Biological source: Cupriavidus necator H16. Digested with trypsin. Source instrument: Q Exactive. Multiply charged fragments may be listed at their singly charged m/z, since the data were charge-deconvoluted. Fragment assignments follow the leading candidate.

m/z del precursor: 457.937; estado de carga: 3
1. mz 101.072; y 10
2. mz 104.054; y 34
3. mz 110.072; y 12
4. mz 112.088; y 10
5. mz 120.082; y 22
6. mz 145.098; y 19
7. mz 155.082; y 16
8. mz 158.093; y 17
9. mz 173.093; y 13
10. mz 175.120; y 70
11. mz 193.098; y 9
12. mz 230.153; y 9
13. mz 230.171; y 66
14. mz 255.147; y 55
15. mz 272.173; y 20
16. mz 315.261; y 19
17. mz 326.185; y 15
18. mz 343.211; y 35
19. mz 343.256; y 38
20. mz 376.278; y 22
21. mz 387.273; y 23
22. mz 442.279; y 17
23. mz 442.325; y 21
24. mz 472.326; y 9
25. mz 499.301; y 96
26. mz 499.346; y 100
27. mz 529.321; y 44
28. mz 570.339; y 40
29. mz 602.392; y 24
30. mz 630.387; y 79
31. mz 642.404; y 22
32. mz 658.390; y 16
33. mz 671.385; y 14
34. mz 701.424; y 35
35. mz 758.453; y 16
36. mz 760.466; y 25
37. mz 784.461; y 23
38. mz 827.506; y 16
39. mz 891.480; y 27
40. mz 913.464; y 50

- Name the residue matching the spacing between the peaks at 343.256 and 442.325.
  gap=99.069; residue=valine (V); residue mass=99.068

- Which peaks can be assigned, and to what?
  {"y1": 175.120, "y2": 272.173, "y3": 343.211, "y4": 442.279, "y5": 499.301, "y6": 570.339, "y7": 671.385, "b1": 343.256, "b2": 442.325, "b3": 499.346, "b4": 630.387, "b5": 701.424, "y1-NH3": 158.093, "y2-NH3": 255.147, "y3-NH3": 326.185, "y10-NH3": 913.464, "b6-H2O": 784.461, "a1": 315.261, "a4": 602.392, "int. AT-CO": 145.098, "int. AT-H2O": 155.082, "int. AT": 173.093, "M immonium": 104.054, "R-NH3 immonium": 112.088, "tag ion": 230.171}

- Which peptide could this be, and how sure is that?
  [TMT6plex]-IVGMATAGVAPR (confidence 0.99)